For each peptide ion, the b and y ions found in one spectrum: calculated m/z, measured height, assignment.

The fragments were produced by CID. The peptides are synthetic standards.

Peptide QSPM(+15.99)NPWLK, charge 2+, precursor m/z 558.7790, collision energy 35
216.098 80 b2+
260.197 40 y2+
402.707 10 y6++
446.276 20 y3+
451.234 999 y7++
494.750 50 y8++
543.329 450 y4+
657.372 130 y5+
804.407 30 y6+
857.361 10 b7+
901.460 330 y7+
970.445 50 b8+
988.492 20 y8+

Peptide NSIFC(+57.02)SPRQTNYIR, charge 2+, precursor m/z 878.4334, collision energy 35
288.203 56 y2+
315.166 213 b3+
451.266 67 y3+
462.235 67 b4+
475.762 22 y7++
481.729 22 b8++
524.288 225 y8++
565.309 112 y4+
567.804 79 y9++
596.282 56 b10++
622.265 45 b5+
647.820 101 y10++
653.304 999 b11++
666.357 247 y5+
709.297 67 b6+
721.354 90 y11++
734.836 34 b12++
777.896 146 y12++
791.378 34 b13++
794.416 314 y6+
821.412 123 y13++
950.517 22 y7+
962.451 146 b8+
1047.569 34 y8+
1090.510 56 b9+
1134.601 34 y9+
1191.557 112 b10+
1294.632 11 y10+
1305.600 90 b11+
1441.700 56 y11+
1468.664 146 b12+
1554.785 112 y12+
1581.748 427 b13+

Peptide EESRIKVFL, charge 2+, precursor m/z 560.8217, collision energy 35
259.092 20 b2+
279.170 759 y2+
372.206 20 b6++
378.239 60 y3+
421.740 290 b7++
431.779 999 y7++
495.274 629 b8++
496.300 230 y8++
502.226 90 b4+
506.334 100 y4+
615.310 120 b5+
619.418 40 y5+
743.405 559 b6+
775.519 20 y6+
842.473 809 b7+
862.551 120 y7+
989.541 30 b8+

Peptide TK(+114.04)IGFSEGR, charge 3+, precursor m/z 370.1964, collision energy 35
172.600 100 b2++
175.119 30 y1+
181.095 40 y3++
224.611 749 y4++
229.142 40 b3++
232.140 659 y2+
257.653 140 b4++
298.145 200 y5++
326.656 200 y6++
331.187 809 b5++
344.193 460 b2+
361.183 929 y3+
374.703 360 b6++
383.198 569 y7++
439.224 230 b7++
448.215 999 y4+
457.277 180 b3+
467.735 20 b8++
504.267 40 y8++
514.298 310 b4+
595.283 150 y5+
652.305 80 y6+
661.367 330 b5+
748.399 40 b6+

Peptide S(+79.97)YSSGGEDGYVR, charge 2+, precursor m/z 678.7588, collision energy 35
274.187 290 y2+
331.069 689 b2+
398.185 10 y7++
418.101 420 b3+
426.696 20 y8++
437.251 180 y3+
470.212 50 y9++
494.272 340 y4+
505.133 310 b4+
513.728 140 y10++
562.154 40 b5+
595.260 190 y11++
609.299 390 y5+
619.176 90 b6+
738.342 190 y6+
748.219 90 b7+
795.363 340 y7+
852.385 739 y8+
863.245 90 b8+
920.267 30 b9+
939.417 999 y9+
1026.449 639 y10+
1083.330 50 b10+
1182.399 150 b11+

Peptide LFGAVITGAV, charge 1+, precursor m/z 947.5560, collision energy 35
389.218 10 b4+
460.277 80 y5+
488.287 80 b5+
559.345 30 y6+
601.371 190 b6+
630.382 10 y7+
687.404 40 y8+
702.419 130 b7+
759.440 200 b8+
830.477 999 b9+
834.472 20 y9+

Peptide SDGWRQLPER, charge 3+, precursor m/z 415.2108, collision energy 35
175.119 50 y1+
201.111 50 y3++
203.066 100 b2+
260.088 10 b3+
304.162 10 y2+
365.667 20 b6++
399.733 280 y6++
401.214 519 y3+
422.209 90 b7++
492.772 80 y7++
514.298 30 y4+
521.283 999 y8++
578.797 40 y9++
642.357 10 y5+
730.327 10 b6+

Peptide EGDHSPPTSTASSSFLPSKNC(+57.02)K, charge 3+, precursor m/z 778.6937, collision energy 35
307.143 10 y2+
367.187 50 y6++
411.175 20 b8++
421.186 80 y3+
423.729 40 y7++
439.157 30 b4+
497.263 20 y8++
505.215 20 b10++
526.189 100 b5+
540.779 50 y9++
549.281 20 y4+
584.295 60 y10++
623.242 20 b6+
627.811 50 y11++
636.313 40 y5+
663.330 40 y12++
671.281 40 b14++
713.853 30 y13++
720.295 30 b7+
733.366 559 y6+
744.815 40 b15++
757.369 160 y14++
801.358 30 b16++
821.342 10 b8+
846.450 120 y7+
849.884 10 b17++
856.420 60 y16++
893.400 10 b18++
904.946 999 y17++
908.374 20 b9+
948.462 350 y18++
957.447 10 b19++
993.519 80 y8+
1009.422 20 b10+
1014.469 20 b20++
1016.991 20 y19++
1074.505 10 y20++
1080.551 80 y9+
1094.484 70 b21++
1167.583 50 y10+
1254.615 30 y11+
1601.708 10 b16+

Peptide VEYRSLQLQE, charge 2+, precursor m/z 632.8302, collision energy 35
229.118 50 b2+
276.119 120 y2+
389.203 170 y3+
392.182 30 b3+
437.243 10 y7++
495.274 180 b8++
517.262 160 y4+
518.775 60 y8++
548.283 210 b4+
559.304 999 b9++
583.296 40 y9++
717.378 70 y6+
748.399 200 b6+
873.479 30 y7+
876.457 500 b7+
989.541 360 b8+
1036.542 80 y8+
1117.600 80 b9+

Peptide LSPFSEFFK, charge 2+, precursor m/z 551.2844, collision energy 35
201.123 30 b2+
451.226 999 y7++
494.742 20 y8++
901.445 140 y7+

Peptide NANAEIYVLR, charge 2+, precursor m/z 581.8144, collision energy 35
175.119 60 y1+
186.087 230 b2+
288.203 250 y2+
300.130 140 b3+
371.167 370 b4+
387.271 300 y3+
489.274 120 y8++
500.210 220 b5+
524.793 130 y9++
550.335 759 y4+
613.294 250 b6+
663.419 539 y5+
776.357 120 b7+
792.461 779 y6+
863.499 729 y7+
875.426 150 b8+
977.541 999 y8+
988.510 120 b9+
1048.579 10 y9+

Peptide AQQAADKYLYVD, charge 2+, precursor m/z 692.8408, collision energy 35
233.113 100 y2+
328.162 30 b3+
396.177 100 y3+
399.199 30 b4+
470.236 80 b5+
495.256 30 b9++
509.261 30 y4+
576.788 769 b10++
585.263 90 b6+
593.293 30 y10++
626.322 999 b11++
672.324 30 y5+
713.358 30 b7+
800.419 20 y6+
876.421 70 b8+
915.446 40 y7+
986.483 60 y8+
989.505 300 b9+
1057.520 50 y9+
1152.568 430 b10+
1185.579 40 y10+

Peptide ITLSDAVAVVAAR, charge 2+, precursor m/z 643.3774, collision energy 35
215.139 70 b2+
246.156 110 y2+
317.193 290 y3+
328.223 20 b3+
378.740 10 y8++
415.255 60 b4+
416.262 589 y4+
479.769 20 y10++
515.330 440 y5+
530.282 200 b5+
536.311 210 y11++
586.367 999 y6+
601.319 140 b6+
685.436 410 y7+
700.388 240 b7+
756.473 280 y8+
771.425 200 b8+
870.493 260 b9+
871.500 370 y9+
958.532 410 y10+
969.562 180 b10+
1040.599 150 b11+
1071.616 440 y11+
1111.636 30 b12+
1172.663 40 y12+